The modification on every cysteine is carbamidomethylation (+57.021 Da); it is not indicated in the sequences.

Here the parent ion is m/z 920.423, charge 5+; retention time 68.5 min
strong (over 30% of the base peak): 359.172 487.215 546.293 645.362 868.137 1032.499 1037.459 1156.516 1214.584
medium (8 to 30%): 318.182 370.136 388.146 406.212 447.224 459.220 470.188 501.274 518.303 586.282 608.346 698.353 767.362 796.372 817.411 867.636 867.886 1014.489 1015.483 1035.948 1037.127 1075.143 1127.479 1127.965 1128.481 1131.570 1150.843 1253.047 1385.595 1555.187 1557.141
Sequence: FGIEVVGDTNVPFNPEIHQAMTMMESDQHEPNHVMMVMQK
Confidence in the match: high, 90%
Chemical formula: C197H305N53O62S6
Monoisotopic mass: 4597.0667 Da
Share of listed intensity explained: 68%
Source protein: Protein GrpE (grpE, Q7N1U7)
Location: 136-175
Protein's organism: Photorhabdus laumondii
Precursor neutral mass: 4597.079 Da
Fragment assignments: y3 406.212 | y6 767.362 | y10 1214.584 | y17^2 1035.948 | y23^2 1385.595 | y26^2 1555.187 | y26^3 1037.127 | y27^3 1075.143 | y29^3 1156.516 | b3 318.182 | b4 447.224 | b5 546.293 | b6 645.362 | b8 817.411 | b10 1032.499 | b11 1131.570 | y13-17^2 796.372 | b10-18 1014.489 | b10-17 1015.483 | a5 518.303 | int(PFN) 359.172 | int(GDTN) 388.146 | int(PFNPEI) 698.353 | y26^3 M+1 1037.459

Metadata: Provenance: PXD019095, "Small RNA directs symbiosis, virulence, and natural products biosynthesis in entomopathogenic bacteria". Sample origin: Photorhabdus laumondii. The digest was prepared with trypsin. Recorded on Q Exactive.